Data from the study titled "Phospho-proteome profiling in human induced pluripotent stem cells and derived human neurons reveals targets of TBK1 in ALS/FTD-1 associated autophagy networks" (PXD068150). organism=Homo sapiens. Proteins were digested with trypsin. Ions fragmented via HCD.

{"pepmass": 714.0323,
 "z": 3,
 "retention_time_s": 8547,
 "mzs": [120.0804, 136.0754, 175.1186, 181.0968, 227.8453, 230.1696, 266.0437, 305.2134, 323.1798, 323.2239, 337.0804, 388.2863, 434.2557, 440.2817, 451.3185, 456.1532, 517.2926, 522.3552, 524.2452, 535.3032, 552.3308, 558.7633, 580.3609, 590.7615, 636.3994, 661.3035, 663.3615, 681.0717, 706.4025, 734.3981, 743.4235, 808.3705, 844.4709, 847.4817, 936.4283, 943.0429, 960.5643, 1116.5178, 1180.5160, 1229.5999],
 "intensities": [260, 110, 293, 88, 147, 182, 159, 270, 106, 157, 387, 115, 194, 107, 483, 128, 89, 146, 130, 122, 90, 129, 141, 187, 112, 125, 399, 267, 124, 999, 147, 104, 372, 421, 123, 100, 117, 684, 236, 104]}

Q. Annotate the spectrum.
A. 175.1186 (y1), 524.2452 (y4), 661.3035 (y5), 808.3705 (y6), 936.4283 (y7), 1180.5160 (y9), 590.7615 (y9++), 434.2557 (b1), 535.3032 (b2), 663.3615 (b3), 734.3981 (b4), 847.4817 (b5), 960.5643 (b6), 1116.5178 (y9-CH4SO), 558.7633 (y9-CH4SO++), 1229.5999 (y10-CH4SO), 517.2926 (b2-H2O), 706.4025 (a4), 120.0804 (imm F), 305.2134 (cleaved tag)

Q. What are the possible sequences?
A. (tmtpro)-ETQAILPM(ox)QFHSFDR
Posterior probability: 0.99
Also possible: nothing close

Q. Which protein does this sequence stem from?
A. Neurobeachin (NBEA, Q8NFP9), residues 1775 to 1789.

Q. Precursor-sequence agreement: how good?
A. Taking 714.0321 as the calculated m/z, the error equals +0.3 ppm.

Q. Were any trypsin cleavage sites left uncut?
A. No site was missed.